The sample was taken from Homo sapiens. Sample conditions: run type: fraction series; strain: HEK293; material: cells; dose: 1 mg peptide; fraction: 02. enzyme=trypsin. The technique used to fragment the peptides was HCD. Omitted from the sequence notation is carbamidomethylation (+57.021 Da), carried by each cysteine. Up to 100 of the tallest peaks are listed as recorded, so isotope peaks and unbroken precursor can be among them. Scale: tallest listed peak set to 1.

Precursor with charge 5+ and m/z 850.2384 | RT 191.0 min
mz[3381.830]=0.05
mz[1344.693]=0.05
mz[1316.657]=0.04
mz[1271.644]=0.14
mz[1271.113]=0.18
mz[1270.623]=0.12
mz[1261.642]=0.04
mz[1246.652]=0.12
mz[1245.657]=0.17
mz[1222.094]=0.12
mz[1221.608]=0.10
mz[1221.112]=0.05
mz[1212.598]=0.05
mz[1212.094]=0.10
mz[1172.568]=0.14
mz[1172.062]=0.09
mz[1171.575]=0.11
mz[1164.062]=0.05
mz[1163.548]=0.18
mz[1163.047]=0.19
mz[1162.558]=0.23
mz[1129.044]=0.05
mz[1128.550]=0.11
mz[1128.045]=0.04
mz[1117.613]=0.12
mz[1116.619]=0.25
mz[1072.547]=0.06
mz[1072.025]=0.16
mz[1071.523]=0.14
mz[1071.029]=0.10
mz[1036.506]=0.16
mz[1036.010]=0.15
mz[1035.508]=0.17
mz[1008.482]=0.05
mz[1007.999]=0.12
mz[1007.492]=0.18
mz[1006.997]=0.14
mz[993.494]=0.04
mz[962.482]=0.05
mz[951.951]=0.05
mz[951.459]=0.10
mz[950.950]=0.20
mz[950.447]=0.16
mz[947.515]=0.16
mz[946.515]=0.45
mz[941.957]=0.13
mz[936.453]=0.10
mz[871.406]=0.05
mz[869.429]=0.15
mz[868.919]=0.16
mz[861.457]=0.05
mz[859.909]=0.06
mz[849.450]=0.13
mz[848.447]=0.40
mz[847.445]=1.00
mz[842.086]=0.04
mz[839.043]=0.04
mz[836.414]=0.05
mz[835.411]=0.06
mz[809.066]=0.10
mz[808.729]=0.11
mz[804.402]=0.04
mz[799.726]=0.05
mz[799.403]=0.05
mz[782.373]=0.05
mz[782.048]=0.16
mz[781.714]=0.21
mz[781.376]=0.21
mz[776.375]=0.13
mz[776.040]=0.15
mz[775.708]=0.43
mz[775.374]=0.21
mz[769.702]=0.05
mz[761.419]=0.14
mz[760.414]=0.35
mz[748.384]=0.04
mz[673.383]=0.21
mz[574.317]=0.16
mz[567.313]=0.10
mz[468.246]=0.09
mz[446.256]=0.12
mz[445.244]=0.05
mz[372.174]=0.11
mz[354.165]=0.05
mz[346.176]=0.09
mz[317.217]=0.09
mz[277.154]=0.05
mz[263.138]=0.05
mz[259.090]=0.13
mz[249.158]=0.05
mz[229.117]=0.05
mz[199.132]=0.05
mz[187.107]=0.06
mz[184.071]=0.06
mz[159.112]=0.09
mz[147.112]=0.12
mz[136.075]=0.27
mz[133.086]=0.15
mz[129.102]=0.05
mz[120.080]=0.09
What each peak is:
| m/z | ion |
|---|---|
| 147.112 | y1 +K |
| 317.217 | y3 +GI |
| 159.112 | y3++ |
| 446.256 | y4 +E |
| 574.317 | y5 +Q |
| 673.383 | y6 +V |
| 760.414 | y7 +S |
| 847.445 | y8 +S |
| 946.515 | y9 +V |
| 1116.619 | y11 +GL |
| 1245.657 | y12 +E |
| 259.090 | b2 +EE |
| 372.174 | b3 +L |
| 804.402 | b14++ |
| 868.919 | b15++ +E |
| 950.447 | b16++ +Y |
| 1006.997 | b17++ +L |
| 1035.508 | b18++ +G |
| 1071.029 | b19++ +A |
| 1128.045 | b20++ +N |
| 1171.575 | b21++ +S |
| 781.376 | b21+++ |
| 1270.623 | b23++ +VV |
| 129.102 | y1-H2O |
| 354.165 | b3-H2O |
| 859.909 | b15-H2O++ |
| 1162.558 | b21-H2O++ |
| 1212.094 | b22-H2O++ |
| 187.107 | internal SV |
| 229.117 | internal VE |
| 249.158 | internal YL-CO |
| 263.138 | internal VY |
| 277.154 | internal YL |
| 120.080 | imm(F) |
| 136.075 | imm(Y) |
| 761.419 | y7 isotope |
| 781.714 | b21+++ isotope |
| 782.048 | b21+++ 2nd isotope |
| 848.447 | y8 isotope |
| 849.450 | y8 2nd isotope |
| 947.515 | y9 isotope |
| 950.950 | b16++ isotope |
| 951.459 | b16++ 2nd isotope |
| 1007.492 | b17++ isotope |
| 1007.999 | b17++ 2nd isotope |
| 1036.010 | b18++ isotope |
| 1036.506 | b18++ 2nd isotope |
| 1071.523 | b19++ isotope |
| 1072.025 | b19++ 2nd isotope |
| 1117.613 | y11 isotope |
| 1128.550 | b20++ isotope |
| 1129.044 | b20++ 2nd isotope |
| 1212.598 | b22-H2O++ isotope |
| 1246.652 | y12 isotope |
Proposed peptide: EELIANKPEFDHLAEYLGANSVVYLSVEGLVSSVQEGIK (0.99)
Modifications: none
Molecular formula: C191H300N46O63
Calculated monoisotopic mass: 4246.1685 Da
Precursor mass error: -3.0 ppm
Explained intensity: 66%
Protein: Amidophosphoribosyltransferase (PPAT, Q06203)
Species: Homo sapiens
Measured neutral mass: 4246.156 Da
Stretches of unproven order: I4-A14, Y24-V27, G29-L30, G37-I38